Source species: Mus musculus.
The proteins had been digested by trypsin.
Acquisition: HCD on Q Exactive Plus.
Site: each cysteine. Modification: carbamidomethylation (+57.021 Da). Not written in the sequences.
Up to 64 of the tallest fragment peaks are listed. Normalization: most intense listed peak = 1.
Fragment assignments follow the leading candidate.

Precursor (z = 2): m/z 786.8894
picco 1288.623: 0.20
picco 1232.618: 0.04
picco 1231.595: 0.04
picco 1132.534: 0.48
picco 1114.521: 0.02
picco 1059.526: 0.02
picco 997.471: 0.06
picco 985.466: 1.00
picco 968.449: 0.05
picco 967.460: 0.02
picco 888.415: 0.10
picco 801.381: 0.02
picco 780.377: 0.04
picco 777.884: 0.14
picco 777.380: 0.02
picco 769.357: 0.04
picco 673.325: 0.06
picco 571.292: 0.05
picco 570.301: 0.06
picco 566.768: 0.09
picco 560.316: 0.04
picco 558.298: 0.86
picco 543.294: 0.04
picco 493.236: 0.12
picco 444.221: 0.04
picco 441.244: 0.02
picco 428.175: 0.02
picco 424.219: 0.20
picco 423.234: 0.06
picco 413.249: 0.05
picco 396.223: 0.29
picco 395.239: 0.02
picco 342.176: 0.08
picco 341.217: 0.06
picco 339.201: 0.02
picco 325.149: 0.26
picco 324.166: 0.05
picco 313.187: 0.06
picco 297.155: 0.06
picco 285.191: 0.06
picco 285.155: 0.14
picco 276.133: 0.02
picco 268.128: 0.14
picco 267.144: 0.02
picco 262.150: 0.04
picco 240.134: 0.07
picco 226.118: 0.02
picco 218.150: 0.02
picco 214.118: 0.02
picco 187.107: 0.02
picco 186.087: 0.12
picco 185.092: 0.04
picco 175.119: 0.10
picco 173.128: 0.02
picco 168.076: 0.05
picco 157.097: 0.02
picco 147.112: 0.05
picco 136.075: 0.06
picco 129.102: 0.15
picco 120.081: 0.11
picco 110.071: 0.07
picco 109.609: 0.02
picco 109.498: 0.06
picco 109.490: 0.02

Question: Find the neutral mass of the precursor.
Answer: Taking the proton mass 1.00728 off the m/z and then multiplying by 2 gives 1571.764 Da.

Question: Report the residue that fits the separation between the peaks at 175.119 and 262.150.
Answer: With a residue mass of 87.032, serine (S) matches the gap of 87.031.

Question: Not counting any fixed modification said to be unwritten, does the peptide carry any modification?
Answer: Nope.

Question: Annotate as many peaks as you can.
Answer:
y(1)+ +R 175.12
y(2)+ +S 262.15
y(5)+ +PAQ 558.30
y(6)+ +D 673.33
y(7)+ +Q 801.38
y(8)+ +S 888.42
y(9)+ +P 985.47
y(9)++ 493.24
y(10)+ +F 1132.53
y(10)++ 566.77
y(11)+ +V 1231.60
y(12)+ +G 1288.62
b(2)+ +QG 186.09
b(3)+ +V 285.16
b(4)+ +G 342.18
b(5)+ +V 441.24
y(4)-NH3+ 444.22
y(9)-H2O+ 967.46
y(10)-H2O+ 1114.52
b(2)-H2O+ 168.08
b(3)-H2O+ 267.14
b(3)-NH3+ 268.13
b(4)-H2O+ 324.17
b(4)-NH3+ 325.15
b(5)-H2O+ 423.23
b(5)-NH3+ 424.22
b(6)-H2O+ 570.30
b(10)-H2O+ 997.47
a(5)+ 413.25
precursor-H2O++ 777.88
int. GV-CO 129.10
int. GV 157.10
int. PS 185.09
int. GVG 214.12
int. PAQ 297.16
int. GVGV 313.19
int. PSQD 428.18
imm(F) 120.08

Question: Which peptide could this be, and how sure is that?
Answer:
- QGVGVFPSQDPAQSR - 99%

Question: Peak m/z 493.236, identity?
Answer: The signal at m/z 493.236 corresponds to y(9)++, namely the last 9 residues (PSQDPAQSR), charge 2+.

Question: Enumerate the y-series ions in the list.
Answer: y1, y2, y5, y6, y7, y8, y9, y10, y11 and y12.